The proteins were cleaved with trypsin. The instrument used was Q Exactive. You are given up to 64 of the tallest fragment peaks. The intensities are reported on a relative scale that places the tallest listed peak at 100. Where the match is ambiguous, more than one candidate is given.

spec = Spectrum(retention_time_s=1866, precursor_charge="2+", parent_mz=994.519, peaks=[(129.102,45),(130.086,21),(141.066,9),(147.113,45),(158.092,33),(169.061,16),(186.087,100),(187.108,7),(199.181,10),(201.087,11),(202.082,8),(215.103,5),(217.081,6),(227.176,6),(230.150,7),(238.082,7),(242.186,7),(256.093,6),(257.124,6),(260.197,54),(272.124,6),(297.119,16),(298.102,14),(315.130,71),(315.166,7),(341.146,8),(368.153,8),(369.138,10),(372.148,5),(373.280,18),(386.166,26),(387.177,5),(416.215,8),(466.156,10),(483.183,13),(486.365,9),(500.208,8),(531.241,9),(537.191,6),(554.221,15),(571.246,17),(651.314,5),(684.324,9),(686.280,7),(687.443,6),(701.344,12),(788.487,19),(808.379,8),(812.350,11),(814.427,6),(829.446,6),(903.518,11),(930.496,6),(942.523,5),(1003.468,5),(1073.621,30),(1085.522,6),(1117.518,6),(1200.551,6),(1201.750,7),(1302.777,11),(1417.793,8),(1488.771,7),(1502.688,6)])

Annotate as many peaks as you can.
  147.113 y1
  260.197 y2
  373.280 y3
  486.365 y4
  687.443 y6
  788.487 y7
  903.518 y8
  1073.621 y10
  1302.777 y12
  1417.793 y13
  186.087 b2
  315.130 b3
  386.166 b4
  500.208 b5
  571.246 b6
  686.280 b7
  1085.522 b11
  1200.551 b12
  1502.688 b15
  808.379 b16++
  129.102 y1-H2O
  130.086 y1-NH3
  242.186 y2-H2O
  169.061 b2-NH3
  297.119 b3-H2O
  298.102 b3-NH3
  368.153 b4-H2O
  369.138 b4-NH3
  483.183 b5-NH3
  554.221 b6-NH3
  158.092 a2
  199.181 int. LI-CO
  201.087 int. AE
  202.082 int. SN
  217.081 int. DT
  227.176 int. LI
  230.150 int. TK
  257.124 int. ANA
  272.124 int. AEA
  315.166 int. SNL
  416.215 int. ADTK

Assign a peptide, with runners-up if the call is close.
NAEANADTKGLDTSNLIIK 99%

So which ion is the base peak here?
The ion b2 accounts for m/z 186.087: the first 2 residues (NA), charge 1+.